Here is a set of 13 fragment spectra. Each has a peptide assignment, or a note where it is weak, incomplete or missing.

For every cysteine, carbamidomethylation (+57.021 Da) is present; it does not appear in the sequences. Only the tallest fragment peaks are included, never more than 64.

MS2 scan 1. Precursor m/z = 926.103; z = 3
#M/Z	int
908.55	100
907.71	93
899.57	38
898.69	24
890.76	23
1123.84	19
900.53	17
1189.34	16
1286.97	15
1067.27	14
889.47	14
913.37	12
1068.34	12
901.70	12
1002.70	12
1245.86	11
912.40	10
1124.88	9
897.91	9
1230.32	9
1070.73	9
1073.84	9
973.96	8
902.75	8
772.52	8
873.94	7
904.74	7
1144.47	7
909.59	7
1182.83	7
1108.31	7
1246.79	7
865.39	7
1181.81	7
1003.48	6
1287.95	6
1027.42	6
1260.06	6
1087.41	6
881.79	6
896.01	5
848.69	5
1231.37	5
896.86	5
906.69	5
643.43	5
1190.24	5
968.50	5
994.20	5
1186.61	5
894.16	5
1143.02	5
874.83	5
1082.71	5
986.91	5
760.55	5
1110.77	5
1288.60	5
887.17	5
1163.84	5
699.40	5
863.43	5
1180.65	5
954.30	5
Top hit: DAVLMIEGFCDFLTEEQM[+15.9949]IEALGK with an M+1 precursor - medium
Fragment ions:
m/z 1123.84: y19++
m/z 1189.34: y20++
m/z 1067.27: y18++
m/z 1002.70: y17++
m/z 1245.86: y21++
m/z 1230.32: b21++
m/z 1073.84: b18++
m/z 973.96: y16++
m/z 772.52: b7+
m/z 643.43: b6+

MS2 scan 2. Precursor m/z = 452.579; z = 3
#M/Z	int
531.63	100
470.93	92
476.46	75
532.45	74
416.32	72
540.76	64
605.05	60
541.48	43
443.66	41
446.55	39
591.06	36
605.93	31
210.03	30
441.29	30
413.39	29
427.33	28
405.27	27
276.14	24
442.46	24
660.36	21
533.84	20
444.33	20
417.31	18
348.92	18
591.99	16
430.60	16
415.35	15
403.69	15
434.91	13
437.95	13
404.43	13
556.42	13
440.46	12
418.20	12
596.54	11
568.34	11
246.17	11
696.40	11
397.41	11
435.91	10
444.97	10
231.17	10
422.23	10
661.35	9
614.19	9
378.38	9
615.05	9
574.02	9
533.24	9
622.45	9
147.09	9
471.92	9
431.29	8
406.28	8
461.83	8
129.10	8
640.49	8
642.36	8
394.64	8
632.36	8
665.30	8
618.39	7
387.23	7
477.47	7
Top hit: FKEYKEN[+0.9840]GLVK - high
Monoisotopic mass: 1354.7133 Da
Backbone bonds with an ion: 9 of 10
Fragment ions:
m/z 470.93: b7++
m/z 476.46: y8++
m/z 416.32: y4+
m/z 540.76: y9++
m/z 605.05: y10++
m/z 446.55: precursor-H2O+++
m/z 413.39: b6++
m/z 405.27: b3+
m/z 276.14: b2+ or b6+++
m/z 660.36: y6+
m/z 417.31: y4+ M+1
m/z 348.92: b5++
m/z 568.34: b4+
m/z 246.17: y2+
m/z 696.40: b5+
m/z 661.35: y6+ M+1
m/z 147.09: y1+
m/z 406.28: b3+ M+1
m/z 129.10: y1-H2O+
m/z 642.36: y6-H2O+
m/z 394.64: y7++
m/z 387.23: b3-H2O+

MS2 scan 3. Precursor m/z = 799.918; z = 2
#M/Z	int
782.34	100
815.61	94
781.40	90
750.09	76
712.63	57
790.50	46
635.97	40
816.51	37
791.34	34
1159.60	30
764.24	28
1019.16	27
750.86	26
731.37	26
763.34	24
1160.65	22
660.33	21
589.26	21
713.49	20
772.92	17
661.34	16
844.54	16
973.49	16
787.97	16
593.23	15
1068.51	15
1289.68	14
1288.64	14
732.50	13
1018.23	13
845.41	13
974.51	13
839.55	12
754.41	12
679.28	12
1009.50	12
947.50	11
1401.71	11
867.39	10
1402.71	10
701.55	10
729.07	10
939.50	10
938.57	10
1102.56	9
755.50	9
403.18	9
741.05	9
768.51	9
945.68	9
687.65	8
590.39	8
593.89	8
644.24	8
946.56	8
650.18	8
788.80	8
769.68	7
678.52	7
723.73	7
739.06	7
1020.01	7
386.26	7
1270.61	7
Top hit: VPLEGEELAAWQAGK with an M+1 precursor - high
Monoisotopic mass: 1596.8148 Da
Backbone bonds with an ion: 11 of 14
Fragment ions:
m/z 750.09: y14++
m/z 790.50: precursor-H2O++
m/z 635.97: y12-H2O++
m/z 1159.60: y11+
m/z 731.37: y7+
m/z 1160.65: y11+ M+1
m/z 660.33: y6+
m/z 589.26: y5+
m/z 844.54: y8+
m/z 973.49: y9+
m/z 1289.68: y12+ M+1
m/z 1288.64: y12+
m/z 732.50: y7+ M+1
m/z 974.51: y9+ M+1
m/z 754.41: b7+
m/z 1009.50: b10+
m/z 1401.71: y13+
m/z 867.39: b8+
m/z 1402.71: y13+ M+1
m/z 701.55: y13++
m/z 938.57: b9+
m/z 1102.56: y10+
m/z 403.18: y4+
m/z 590.39: y5+ M+1
m/z 386.26: y4-NH3+
m/z 1270.61: y12-H2O+

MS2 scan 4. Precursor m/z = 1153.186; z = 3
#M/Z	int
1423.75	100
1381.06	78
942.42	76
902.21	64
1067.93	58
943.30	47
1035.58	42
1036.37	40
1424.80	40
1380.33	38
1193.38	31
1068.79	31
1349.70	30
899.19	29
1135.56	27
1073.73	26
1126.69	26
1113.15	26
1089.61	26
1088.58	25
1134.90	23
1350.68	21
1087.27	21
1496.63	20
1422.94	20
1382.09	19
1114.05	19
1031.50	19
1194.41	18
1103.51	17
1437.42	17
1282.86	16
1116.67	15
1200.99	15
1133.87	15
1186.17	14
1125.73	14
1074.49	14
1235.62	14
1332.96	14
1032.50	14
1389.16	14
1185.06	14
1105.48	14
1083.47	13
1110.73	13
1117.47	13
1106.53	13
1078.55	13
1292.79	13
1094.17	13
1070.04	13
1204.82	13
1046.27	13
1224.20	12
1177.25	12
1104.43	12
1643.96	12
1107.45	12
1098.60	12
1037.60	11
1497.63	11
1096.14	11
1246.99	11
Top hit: QAQQQGGGHGGGNDLFNFFFGGFGGGQQEEEVR with an M+1 precursor - fairly high
Monoisotopic mass: 3455.5304 Da
Backbone bonds with an ion: 8 of 32
Fragment ions:
m/z 1380.33: y26++
m/z 1349.70: y13+
m/z 1088.58: y10+
m/z 1350.68: y13+ M+1
m/z 1496.63: y14+
m/z 1031.50: y9+
m/z 1437.42: y28++
m/z 1235.62: y11+
m/z 1032.50: y9+ M+1
m/z 1185.06: b23++
m/z 1083.47: y19++ or b21++
m/z 1292.79: y12+ or b14+
m/z 1643.96: y15+
m/z 1497.63: y14+ M+1

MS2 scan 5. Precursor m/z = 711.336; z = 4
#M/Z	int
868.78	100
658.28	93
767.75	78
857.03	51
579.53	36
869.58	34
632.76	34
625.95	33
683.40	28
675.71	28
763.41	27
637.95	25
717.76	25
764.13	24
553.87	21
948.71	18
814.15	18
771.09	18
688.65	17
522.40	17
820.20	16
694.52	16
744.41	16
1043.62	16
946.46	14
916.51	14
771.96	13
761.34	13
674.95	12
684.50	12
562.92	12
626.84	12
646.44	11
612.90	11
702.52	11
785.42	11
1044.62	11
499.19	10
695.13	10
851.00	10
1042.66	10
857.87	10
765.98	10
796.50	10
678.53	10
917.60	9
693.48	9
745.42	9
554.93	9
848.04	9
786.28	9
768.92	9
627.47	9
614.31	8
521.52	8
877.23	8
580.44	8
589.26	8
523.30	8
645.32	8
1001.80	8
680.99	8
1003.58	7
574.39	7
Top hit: LCEKDDGKCPICDSYVRPCTLVR with an M+1 precursor - high
Monoisotopic mass: 2840.3078 Da
Backbone bonds with an ion: 7 of 22
Fragment ions:
m/z 868.78: y14++
m/z 857.03: y21+++ or b21+++
m/z 579.53: y14+++
m/z 632.76: y15+++
m/z 625.95: y10++
m/z 683.40: y11++
m/z 763.41: y12++
m/z 553.87: b9++
m/z 948.71: y15++
m/z 820.20: y13++
m/z 946.46: b8+
m/z 761.34: b6+
m/z 796.50: b13++
m/z 1003.58: y16-H2O++

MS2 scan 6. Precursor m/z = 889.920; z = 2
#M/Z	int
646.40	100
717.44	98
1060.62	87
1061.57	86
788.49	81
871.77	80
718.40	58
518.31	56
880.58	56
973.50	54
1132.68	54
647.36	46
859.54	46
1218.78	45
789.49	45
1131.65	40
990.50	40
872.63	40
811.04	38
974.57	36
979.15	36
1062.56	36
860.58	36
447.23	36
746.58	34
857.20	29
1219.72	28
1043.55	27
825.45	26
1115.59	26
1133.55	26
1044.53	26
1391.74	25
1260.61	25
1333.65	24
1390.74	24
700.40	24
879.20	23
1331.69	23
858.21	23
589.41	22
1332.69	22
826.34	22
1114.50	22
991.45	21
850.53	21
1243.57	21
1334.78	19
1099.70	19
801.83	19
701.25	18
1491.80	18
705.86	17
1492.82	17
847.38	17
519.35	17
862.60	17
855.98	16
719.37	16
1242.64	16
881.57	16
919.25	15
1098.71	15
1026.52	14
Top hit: ASQTGDSASNAAAGAAGTAAK with an M+1 precursor - high
Monoisotopic mass: 1776.8238 Da
Backbone bonds with an ion: 14 of 20
Fragment ions:
m/z 646.40: y8+
m/z 717.44: y9+
m/z 1060.62: y13+
m/z 788.49: y10+
m/z 518.31: y6+
m/z 880.58: precursor-H2O++
m/z 973.50: y12+
m/z 1132.68: b13+
m/z 859.54: y11+
m/z 1218.78: y15+
m/z 789.49: y10+ M+1
m/z 1131.65: y14+
m/z 990.50: b11+
m/z 974.57: y12+ M+1
m/z 447.23: y5+
m/z 746.58: y18++
m/z 1219.72: y15+ M+1
m/z 1043.55: b12-H2O+ or y13-NH3+
m/z 1115.59: b13-NH3+
m/z 1133.55: b13+ M+1
m/z 1391.74: y17+ M+1
m/z 1260.61: b15+
m/z 1333.65: y16+
m/z 1390.74: y17+
m/z 700.40: b8-H2O+ or y9-NH3+
m/z 1331.69: b16+
m/z 589.41: y7+
m/z 1332.69: b16+ M+1
m/z 1114.50: b13-H2O+
m/z 991.45: b11+ M+1
m/z 1243.57: b15-NH3+
m/z 1334.78: y16+ M+1
m/z 1491.80: y18+
m/z 1492.82: y18+ M+1
m/z 519.35: y6+ M+1
m/z 1242.64: b15-H2O+

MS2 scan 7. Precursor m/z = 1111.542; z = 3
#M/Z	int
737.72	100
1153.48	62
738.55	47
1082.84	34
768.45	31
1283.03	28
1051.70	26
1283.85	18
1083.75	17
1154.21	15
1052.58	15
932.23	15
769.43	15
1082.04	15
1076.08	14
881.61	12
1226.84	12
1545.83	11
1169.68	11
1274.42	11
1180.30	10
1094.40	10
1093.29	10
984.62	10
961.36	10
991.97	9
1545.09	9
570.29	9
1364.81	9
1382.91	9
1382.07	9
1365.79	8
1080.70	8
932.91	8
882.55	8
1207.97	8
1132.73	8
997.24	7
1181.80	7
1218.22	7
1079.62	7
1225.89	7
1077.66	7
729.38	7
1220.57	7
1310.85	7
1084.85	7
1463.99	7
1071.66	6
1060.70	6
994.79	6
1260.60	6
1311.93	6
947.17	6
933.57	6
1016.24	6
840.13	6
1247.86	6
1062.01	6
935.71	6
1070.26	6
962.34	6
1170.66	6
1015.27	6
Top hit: YKDYQGEDIPDTADTGVVGQQGLLPTPNDPK with an M+1 precursor - fairly high
Monoisotopic mass: 3330.5892 Da
Backbone bonds with an ion: 8 of 30
Fragment ions:
m/z 768.45: y7+
m/z 1283.03: b24++
m/z 1051.70: y10+
m/z 1052.58: y10+ M+1
m/z 769.43: y7+ M+1
m/z 881.61: y8+
m/z 1169.68: b22++
m/z 984.62: b18++
m/z 1545.09: b29++
m/z 570.29: y5+ or b4+
m/z 1364.81: y13+
m/z 1382.07: y27++ or b26++
m/z 1365.79: y13+ M+1
m/z 882.55: y8+ M+1
m/z 1463.99: y14+
m/z 994.79: y9+
m/z 1062.01: y21++

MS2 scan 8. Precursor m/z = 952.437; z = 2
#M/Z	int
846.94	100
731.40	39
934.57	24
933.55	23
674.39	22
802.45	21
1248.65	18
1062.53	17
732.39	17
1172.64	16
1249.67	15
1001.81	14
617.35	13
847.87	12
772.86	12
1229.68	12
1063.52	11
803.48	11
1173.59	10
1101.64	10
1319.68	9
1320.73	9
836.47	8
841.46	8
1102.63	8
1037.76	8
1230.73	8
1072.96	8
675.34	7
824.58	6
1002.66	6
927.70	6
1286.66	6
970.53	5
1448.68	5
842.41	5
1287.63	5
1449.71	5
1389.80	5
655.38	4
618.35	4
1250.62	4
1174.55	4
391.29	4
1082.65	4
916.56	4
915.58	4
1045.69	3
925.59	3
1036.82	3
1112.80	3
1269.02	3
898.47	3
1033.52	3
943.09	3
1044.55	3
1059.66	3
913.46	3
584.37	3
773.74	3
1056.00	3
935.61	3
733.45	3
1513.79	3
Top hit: LAAAQEAWEMAGGPESER with an M+1 precursor - high
Monoisotopic mass: 1901.8578 Da
Backbone bonds with an ion: 10 of 17
Fragment ions:
m/z 731.40: y7+
m/z 933.55: y9+
m/z 674.39: y6+
m/z 802.45: y8+
m/z 1248.65: y11+
m/z 1062.53: y10+
m/z 732.39: y7+ M+1
m/z 1172.64: b11+
m/z 1249.67: y11+ M+1
m/z 617.35: y5+
m/z 1229.68: b12+
m/z 1063.52: y10+ M+1
m/z 803.48: y8+ M+1
m/z 1173.59: b11+ M+1
m/z 1101.64: b10+
m/z 1319.68: y12+
m/z 1320.73: y12+ M+1
m/z 841.46: b8+
m/z 1102.63: b10+ M+1
m/z 675.34: y6+ M+1
m/z 1286.66: b13+
m/z 970.53: b9+
m/z 1448.68: y13+
m/z 842.41: b8+ M+1
m/z 1287.63: b13+ M+1
m/z 1449.71: y13+ M+1
m/z 655.38: b7+
m/z 618.35: y5+ M+1
m/z 391.29: y3+
m/z 916.56: y9-NH3+
m/z 915.58: y9-H2O+
m/z 943.09: precursor-H2O++
m/z 1044.55: y10-H2O+
m/z 584.37: b6+

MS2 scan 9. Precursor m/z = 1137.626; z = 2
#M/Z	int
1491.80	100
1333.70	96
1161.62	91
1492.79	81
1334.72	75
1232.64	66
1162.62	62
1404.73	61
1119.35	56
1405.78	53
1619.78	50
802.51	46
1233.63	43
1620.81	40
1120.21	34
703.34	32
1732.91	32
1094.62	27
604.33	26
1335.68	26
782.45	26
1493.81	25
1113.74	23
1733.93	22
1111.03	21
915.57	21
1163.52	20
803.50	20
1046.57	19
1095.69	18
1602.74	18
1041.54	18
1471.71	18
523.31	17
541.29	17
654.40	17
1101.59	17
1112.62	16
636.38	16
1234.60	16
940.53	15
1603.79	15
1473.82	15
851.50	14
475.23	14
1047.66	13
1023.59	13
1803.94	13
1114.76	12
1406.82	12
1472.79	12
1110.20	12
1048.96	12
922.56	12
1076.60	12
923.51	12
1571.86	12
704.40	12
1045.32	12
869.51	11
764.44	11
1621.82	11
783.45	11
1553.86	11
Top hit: LALATALQSATADMIVVESLAGK with an M+1 precursor - high
Monoisotopic mass: 2272.2348 Da
Backbone bonds with an ion: 15 of 22
Fragment ions:
m/z 1491.80: y15+
m/z 1333.70: y13+
m/z 1161.62: y11+
m/z 1492.79: y15+ M+1
m/z 1334.72: y13+ M+1
m/z 1232.64: y12+
m/z 1162.62: y11+ M+1
m/z 1404.73: y14+
m/z 1405.78: y14+ M+1
m/z 1619.78: y16+
m/z 802.51: y8+
m/z 1233.63: y12+ M+1
m/z 1620.81: y16+ M+1
m/z 703.34: y7+
m/z 1732.91: y17+
m/z 1094.62: b12-H2O+
m/z 604.33: y6+
m/z 782.45: b8+
m/z 1733.93: y17+ M+1
m/z 915.57: y9+
m/z 803.50: y8+ M+1
m/z 1046.57: y10+
m/z 1095.69: b12-H2O+ M+1
m/z 1041.54: b11+
m/z 1471.71: b15+
m/z 523.31: b6-H2O+
m/z 541.29: b6+
m/z 654.40: b7+
m/z 1112.62: b12+
m/z 636.38: b7-H2O+
m/z 940.53: b10+
m/z 851.50: b9-H2O+
m/z 475.23: y5+
m/z 1047.66: y10+ M+1
m/z 1023.59: b11-H2O+
m/z 1803.94: y18+
m/z 1472.79: b15+ M+1
m/z 922.56: b10-H2O+
m/z 704.40: y7+ M+1
m/z 1045.32: y21++
m/z 869.51: b9+
m/z 764.44: b8-H2O+
m/z 783.45: b8+ M+1
m/z 1553.86: b16-NH3+

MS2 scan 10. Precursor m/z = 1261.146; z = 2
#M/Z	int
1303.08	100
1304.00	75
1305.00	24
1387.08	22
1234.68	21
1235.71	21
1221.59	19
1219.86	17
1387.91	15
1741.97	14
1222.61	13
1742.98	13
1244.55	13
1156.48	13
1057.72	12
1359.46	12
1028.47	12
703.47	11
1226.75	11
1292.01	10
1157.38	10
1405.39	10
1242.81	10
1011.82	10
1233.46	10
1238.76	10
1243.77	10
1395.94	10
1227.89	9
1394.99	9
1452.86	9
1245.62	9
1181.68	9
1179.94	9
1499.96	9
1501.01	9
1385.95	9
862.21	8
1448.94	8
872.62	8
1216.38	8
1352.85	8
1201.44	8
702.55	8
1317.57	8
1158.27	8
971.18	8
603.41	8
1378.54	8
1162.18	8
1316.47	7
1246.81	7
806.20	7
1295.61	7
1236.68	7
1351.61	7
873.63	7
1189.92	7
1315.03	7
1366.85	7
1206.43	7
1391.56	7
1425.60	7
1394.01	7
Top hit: no peptide assigned

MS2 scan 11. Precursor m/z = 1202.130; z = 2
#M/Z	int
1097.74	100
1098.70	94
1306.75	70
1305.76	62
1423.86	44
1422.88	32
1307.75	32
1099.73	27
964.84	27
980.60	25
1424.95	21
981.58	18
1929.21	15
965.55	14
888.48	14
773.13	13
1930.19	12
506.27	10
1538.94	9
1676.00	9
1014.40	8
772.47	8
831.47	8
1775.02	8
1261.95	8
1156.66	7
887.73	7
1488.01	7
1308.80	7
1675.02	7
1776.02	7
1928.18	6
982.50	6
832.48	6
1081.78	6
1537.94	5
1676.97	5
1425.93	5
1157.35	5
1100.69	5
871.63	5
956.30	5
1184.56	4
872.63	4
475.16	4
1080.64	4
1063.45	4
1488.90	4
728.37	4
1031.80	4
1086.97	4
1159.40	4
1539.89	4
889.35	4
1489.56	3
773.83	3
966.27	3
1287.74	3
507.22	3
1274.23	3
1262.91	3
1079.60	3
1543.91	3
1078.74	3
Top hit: SCKVPGVHDPLDPELTILQQR with an M+1 precursor - medium
Fragment ions:
m/z 1097.74: y9+
m/z 1305.76: b12+
m/z 1422.88: y12+
m/z 964.84: y17++
m/z 980.60: b9+
m/z 981.58: b9+ M+1
m/z 1014.40: y18++
m/z 887.73: y15++
m/z 1675.02: y14+
m/z 1928.18: y17+
m/z 1537.94: y13+
m/z 871.63: y7+
m/z 475.16: b4+
m/z 1080.64: y9-NH3+
m/z 728.37: b7+
m/z 1287.74: b12-H2O+
m/z 1079.60: y9-H2O+

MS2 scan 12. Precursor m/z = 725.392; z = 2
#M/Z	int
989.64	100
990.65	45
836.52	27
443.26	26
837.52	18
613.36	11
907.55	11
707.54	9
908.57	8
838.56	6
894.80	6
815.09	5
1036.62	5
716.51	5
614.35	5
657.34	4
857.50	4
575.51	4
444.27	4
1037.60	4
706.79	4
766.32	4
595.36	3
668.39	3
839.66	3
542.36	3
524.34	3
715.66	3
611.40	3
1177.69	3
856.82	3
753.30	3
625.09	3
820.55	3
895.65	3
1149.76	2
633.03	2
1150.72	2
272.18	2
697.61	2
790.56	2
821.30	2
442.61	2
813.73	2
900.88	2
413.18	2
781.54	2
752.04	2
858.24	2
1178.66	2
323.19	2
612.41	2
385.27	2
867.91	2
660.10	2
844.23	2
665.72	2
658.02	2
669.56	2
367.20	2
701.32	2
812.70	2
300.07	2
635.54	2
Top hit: EAVLEAPAGPELPR with an M+1 precursor - high
Monoisotopic mass: 1447.7671 Da
Backbone bonds with an ion: 8 of 13
Fragment ions:
m/z 836.52: y8+
m/z 837.52: y8+ M+1
m/z 613.36: b6+
m/z 907.55: y9+
m/z 908.57: y9+ M+1
m/z 614.35: b6+ M+1
m/z 575.51: y11++
m/z 595.36: b6-H2O+
m/z 668.39: y6+
m/z 542.36: b5+
m/z 524.34: b5-H2O+
m/z 611.40: y5+
m/z 1177.69: b12+
m/z 625.09: y12++
m/z 820.55: b9-H2O+
m/z 413.18: b4+
m/z 781.54: b8+
m/z 1178.66: b12+ M+1
m/z 669.56: y6+ M+1

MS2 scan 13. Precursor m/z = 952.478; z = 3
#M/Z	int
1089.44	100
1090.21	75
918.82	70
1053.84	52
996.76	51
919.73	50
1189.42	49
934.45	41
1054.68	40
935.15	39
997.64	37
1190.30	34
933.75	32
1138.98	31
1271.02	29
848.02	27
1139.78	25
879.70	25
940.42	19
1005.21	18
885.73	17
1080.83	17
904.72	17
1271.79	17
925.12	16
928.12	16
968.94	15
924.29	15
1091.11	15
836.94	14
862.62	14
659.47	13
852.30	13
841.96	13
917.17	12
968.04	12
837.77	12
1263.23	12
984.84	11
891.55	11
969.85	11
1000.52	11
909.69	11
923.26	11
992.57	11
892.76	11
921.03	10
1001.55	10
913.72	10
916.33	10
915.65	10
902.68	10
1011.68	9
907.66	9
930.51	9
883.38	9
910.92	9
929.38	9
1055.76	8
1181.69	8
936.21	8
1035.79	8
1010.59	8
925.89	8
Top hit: SLLYTVANGVPYVEDYYYQAFLHK with an M+2 precursor - low / SLLYTVAN[+0.9840]GVPYVEDYYYQAFLHK with an M+1 precursor - very low / SLLYTVANGVPYVEDYYYQ[+0.9840]AFLHK with an M+1 precursor - very low
Fragment ions for the first candidate:
m/z 1089.44: y18++
m/z 918.82: y14++
m/z 1053.84: y17++
m/z 996.76: y16++
m/z 1189.42: y20++
m/z 1138.98: y19++
m/z 968.04: y15++
m/z 1000.52: b10-H2O+

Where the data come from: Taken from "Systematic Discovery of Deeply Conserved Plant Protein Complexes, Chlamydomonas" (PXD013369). The origin of the sample is Chlamydomonas reinhardtii. The protease here was trypsin. Fragments were measured at unit resolution, so match them within 0.5 m/z.